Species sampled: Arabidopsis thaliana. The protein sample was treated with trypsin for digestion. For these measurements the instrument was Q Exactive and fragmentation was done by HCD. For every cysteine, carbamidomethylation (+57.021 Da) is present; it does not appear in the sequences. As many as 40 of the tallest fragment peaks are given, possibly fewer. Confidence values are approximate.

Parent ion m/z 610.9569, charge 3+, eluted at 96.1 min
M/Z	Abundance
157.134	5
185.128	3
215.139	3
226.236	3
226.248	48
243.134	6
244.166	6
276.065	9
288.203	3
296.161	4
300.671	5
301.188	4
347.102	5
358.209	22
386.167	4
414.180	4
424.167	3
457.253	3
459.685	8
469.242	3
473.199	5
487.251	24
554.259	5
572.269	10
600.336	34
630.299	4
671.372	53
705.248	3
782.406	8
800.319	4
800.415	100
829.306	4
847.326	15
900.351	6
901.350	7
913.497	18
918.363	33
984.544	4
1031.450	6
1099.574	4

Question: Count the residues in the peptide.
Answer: Its length is 18 residues.

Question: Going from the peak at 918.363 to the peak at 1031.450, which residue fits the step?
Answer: Observed difference: 113.087. Matching residue: leucine or isoleucine (L/I). Residue mass: 113.084.

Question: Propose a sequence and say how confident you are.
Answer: AAQDSVCDAIEAIEGGPK (confidence 99%)

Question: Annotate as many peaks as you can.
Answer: {"AI-CO internal": 157.13, "AI internal": 185.13, "IE-CO internal": 215.14, "IE internal": 243.13, "y2": 244.17, "CD internal": 276.07, "y6(2+)": 300.67, "y3": 301.19, "CDA internal": 347.10, "y4": 358.21, "b4": 386.17, "y9(2+)": 457.25, "y5-H2O": 469.24, "b5": 473.20, "y5": 487.25, "b6-H2O": 554.26, "b6": 572.27, "y6": 600.34, "y12(2+)": 630.30, "y7": 671.37, "y8-H2O": 782.41, "y8": 800.42, "b8": 847.33, "b9-H2O": 900.35, "b9-H2O isotope": 901.35, "y9": 913.50, "b9": 918.36, "y10": 984.54, "b10": 1031.45}